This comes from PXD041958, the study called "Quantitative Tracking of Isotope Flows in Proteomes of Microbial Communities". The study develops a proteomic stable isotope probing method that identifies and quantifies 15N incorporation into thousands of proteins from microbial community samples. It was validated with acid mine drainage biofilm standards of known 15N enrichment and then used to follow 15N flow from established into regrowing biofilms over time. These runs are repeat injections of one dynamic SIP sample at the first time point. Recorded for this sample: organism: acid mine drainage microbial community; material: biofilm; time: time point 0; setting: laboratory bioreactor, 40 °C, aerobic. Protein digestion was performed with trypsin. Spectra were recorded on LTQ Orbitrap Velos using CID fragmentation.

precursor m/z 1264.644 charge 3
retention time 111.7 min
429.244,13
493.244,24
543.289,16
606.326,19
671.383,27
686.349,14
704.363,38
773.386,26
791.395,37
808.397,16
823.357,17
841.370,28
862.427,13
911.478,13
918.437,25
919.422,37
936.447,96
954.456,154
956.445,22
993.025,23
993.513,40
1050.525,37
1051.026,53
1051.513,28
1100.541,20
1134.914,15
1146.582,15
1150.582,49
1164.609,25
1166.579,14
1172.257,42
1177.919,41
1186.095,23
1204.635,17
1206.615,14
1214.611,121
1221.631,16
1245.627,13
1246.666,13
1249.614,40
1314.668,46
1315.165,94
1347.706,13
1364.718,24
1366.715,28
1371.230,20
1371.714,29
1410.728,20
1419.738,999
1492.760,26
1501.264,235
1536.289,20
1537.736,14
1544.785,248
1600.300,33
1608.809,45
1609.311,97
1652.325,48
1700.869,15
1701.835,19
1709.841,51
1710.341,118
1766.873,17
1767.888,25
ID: LFIDSQSYPLLSGATVDYVENLYGSGFAIKNPNAK [high, 99%]
Elemental formula: C174H263N41O54 | Theoretical neutral mass: 3790.9094 Da | Bonds covered: 18 of 34 | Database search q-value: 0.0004 | Order not shown by the fragments: L1-F2, L11-S12, T15-V16, D17-Y18, V19-L22, Y23-I29, P32-K35
Peak identities:
m/z 1419.738: y27++
m/z 1544.785: y29++
m/z 1501.264: y28++
m/z 954.456: b8
m/z 1214.611: y23++
m/z 1710.341: y32++ 13C
m/z 1609.311: y30++ 13C
m/z 936.447: b8-H2O
m/z 1315.165: y25++ 13C
m/z 1051.026: y19++ 13C
m/z 1709.841: y32++
m/z 1150.582: y21++
m/z 1652.325: y31++
m/z 1314.668: y25++
m/z 1608.809: y30++
m/z 1177.919: y33+++
m/z 1249.614: y24-NH3++
m/z 704.363: b6
m/z 1050.525: y19++
m/z 791.395: b7
m/z 1600.300: y30-NH3++
m/z 1051.513: b9
m/z 1366.715: y13
m/z 671.383: y6
m/z 1492.760: b14
m/z 773.386: b7-H2O
m/z 1164.609: b10
m/z 1364.718: b12
m/z 1186.095: y22++
m/z 1410.728: y27-H2O++
m/z 1536.289: y29-NH3++
m/z 1371.230: y26++
m/z 543.289: y5
m/z 1146.582: b10-H2O
m/z 686.349: b6-H2O
m/z 429.244: y4
m/z 911.478: y17++